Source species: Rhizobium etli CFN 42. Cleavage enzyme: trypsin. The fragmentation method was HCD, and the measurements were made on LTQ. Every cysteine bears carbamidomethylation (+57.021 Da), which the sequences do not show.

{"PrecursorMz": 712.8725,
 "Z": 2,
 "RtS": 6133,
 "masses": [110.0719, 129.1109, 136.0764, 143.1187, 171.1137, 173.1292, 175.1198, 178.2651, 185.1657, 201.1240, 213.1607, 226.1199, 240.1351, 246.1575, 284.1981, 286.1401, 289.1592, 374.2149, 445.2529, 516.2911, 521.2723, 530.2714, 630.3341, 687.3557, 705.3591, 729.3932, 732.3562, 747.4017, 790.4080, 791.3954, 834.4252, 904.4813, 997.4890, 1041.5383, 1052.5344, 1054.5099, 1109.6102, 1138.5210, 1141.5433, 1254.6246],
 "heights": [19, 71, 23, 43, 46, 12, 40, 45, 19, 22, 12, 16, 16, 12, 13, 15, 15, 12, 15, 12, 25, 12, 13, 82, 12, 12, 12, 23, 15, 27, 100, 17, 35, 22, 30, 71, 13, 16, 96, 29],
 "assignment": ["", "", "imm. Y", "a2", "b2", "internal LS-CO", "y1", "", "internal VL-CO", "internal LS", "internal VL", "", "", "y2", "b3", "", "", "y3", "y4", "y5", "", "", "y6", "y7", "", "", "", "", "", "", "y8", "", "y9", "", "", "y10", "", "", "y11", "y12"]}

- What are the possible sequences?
  AVLSGYFGNAAQAR (99%)

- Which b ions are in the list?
  b2 and b3.

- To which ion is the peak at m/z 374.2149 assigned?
  What appears at m/z 374.2149 is y3, namely the last 3 residues (QAR), charge 1+.